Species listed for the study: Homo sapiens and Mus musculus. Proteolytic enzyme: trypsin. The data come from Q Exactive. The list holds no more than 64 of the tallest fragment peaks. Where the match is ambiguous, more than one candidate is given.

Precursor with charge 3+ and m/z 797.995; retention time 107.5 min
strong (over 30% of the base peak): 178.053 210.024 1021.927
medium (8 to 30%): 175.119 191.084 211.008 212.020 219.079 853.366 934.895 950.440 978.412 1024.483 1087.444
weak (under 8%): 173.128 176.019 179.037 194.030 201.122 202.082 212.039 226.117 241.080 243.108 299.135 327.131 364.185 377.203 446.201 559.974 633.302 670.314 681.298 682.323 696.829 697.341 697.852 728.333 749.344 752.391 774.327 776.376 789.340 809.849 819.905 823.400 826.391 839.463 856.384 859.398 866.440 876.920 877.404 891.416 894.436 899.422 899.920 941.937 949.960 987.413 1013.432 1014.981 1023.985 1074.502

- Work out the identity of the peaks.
  175.119 y1 +R, 856.384 y8, 987.413 y9 +M, 681.298 y12++ +RSM, 774.327 y14++ +AD, 809.849 y15++ +A, 853.366 y16++ +S, 934.895 y17++ +Y, 978.412 y18++ +S, 1021.927 y19++ +S, 1087.444 y20++ +M, 219.079 b2 +SM, 191.084 a2

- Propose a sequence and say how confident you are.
  SMMSSYSAADRSMMSSYSAADR
Conf.: 99%

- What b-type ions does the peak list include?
  b2.

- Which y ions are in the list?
  y1, y8, y9, y12, y14, y15, y16, y17, y18, y19 and y20.

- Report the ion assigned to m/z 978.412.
  Identity of m/z 978.412: y18++ - the last 18 residues (SYSAADRSMMSSYSAADR), charge 2+.